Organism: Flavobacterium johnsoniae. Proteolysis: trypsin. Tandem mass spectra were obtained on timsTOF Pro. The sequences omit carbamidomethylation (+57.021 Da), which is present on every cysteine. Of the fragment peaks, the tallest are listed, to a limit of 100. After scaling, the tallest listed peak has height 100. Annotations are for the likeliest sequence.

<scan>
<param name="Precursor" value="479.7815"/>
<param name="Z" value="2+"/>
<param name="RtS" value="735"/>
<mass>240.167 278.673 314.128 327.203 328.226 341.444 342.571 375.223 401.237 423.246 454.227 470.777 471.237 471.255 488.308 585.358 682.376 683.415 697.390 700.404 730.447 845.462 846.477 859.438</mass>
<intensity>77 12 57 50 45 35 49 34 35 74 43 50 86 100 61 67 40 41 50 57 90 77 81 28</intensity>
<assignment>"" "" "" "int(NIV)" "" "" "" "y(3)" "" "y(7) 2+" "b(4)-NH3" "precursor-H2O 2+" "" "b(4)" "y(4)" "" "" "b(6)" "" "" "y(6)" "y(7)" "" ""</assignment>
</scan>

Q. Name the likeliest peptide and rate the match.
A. {"IDKNIVEK": 0.98}